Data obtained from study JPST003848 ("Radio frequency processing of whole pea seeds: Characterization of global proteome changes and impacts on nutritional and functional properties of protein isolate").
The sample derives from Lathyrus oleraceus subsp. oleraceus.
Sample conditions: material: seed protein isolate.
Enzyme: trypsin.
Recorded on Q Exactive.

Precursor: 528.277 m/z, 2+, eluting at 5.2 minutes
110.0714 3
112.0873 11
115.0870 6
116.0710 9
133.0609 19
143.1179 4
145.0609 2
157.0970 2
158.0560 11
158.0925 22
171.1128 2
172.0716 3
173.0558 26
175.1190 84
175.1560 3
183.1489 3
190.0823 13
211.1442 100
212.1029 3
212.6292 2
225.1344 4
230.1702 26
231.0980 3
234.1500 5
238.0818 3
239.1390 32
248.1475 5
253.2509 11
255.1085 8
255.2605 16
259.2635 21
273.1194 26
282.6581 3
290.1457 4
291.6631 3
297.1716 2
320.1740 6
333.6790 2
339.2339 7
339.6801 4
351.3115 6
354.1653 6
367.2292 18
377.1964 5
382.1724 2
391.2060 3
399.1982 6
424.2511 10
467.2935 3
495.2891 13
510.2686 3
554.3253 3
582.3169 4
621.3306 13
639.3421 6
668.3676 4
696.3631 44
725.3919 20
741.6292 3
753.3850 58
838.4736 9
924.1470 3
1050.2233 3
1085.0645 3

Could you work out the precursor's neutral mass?
1054.539 Da; that is (m/z − 1.00728) times 2.

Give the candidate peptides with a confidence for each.
(tmt)-HGASGGGIGN, probability 99%

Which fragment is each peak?
133.0609 = y1 +N; 190.0823 = y2 +G; 367.2292 = b1 +(tmt)-H; 424.2511 = b2 +G; 495.2891 = b3 +A; 582.3169 = b4 +S; 639.3421 = b5 +G; 320.1740 = b5^2+; 696.3631 = b6 +G; 753.3850 = b7 +G; 377.1964 = b7^2+; 172.0716 = y2-H2O; 173.0558 = y2-NH3; 621.3306 = b5-H2O; 339.6801 = b6-H2O^2+; 339.2339 = a1; 467.2935 = a3; 554.3253 = a4; 668.3676 = a6; 725.3919 = a7; 273.1194 = internal GASG; 110.0714 = imm H; 230.1702 = intact tag

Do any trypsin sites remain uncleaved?
None present.

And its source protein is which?
Dehydrin (KIW84_011009, A0A9D4YMF5, Pisum sativum), residues 266 to 275.

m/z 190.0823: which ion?
Ion y2 is the peak at m/z 190.0823: the last 2 residues (GN), charge 1+.